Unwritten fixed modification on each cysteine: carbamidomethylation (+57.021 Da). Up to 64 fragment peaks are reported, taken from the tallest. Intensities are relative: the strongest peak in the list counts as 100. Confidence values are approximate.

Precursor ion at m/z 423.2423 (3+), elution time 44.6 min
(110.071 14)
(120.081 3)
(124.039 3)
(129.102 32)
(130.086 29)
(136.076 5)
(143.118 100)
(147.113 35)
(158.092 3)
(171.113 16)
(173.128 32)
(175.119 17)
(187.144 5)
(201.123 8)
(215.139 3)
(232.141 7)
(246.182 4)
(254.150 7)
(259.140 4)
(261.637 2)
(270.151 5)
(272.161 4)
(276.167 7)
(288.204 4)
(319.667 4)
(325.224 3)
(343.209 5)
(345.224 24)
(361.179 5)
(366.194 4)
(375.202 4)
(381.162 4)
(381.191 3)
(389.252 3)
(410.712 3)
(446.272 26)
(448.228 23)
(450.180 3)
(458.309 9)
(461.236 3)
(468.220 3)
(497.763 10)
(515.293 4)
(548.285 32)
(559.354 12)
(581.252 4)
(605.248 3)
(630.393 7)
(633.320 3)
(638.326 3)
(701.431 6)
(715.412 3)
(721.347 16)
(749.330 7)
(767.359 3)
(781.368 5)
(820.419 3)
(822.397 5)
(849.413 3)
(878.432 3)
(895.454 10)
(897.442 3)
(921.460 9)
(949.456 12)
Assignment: KDHSVAATIIGR
Reliability: 99%
Lower-ranked matches: none in contention
PTMs: none | Molecular formula: C54H94N18O17 | Precursor error: +0.5 ppm | Bond coverage: 9 of 11 | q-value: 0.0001 | Protein: UDP-N-acetylmuramoylalanine--D-glutamate ligase (murD, A0A857DK51) | Species: Dehalobacter restrictus | Measured neutral mass: 1266.705 Da | Order not shown by the fragments: K1-H3
Fragment ions: imm H = 110.071; y1-NH3 = 158.092; y1 = 175.119; y2 = 232.141; b6++ = 319.667; y3 = 345.224; b3 = 381.191; y4 = 458.309; b4 = 468.220; y5 = 559.354; y6 = 630.393; b6 = 638.326; y7 = 701.431

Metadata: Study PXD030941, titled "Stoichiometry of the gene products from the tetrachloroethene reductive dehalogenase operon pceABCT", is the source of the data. Taxonomy: Dehalobacter restrictus. Peptides were generated by digestion with trypsin. The peptide ions were fragmented by HCD; the mass spectrometer was Orbitrap Exploris 480.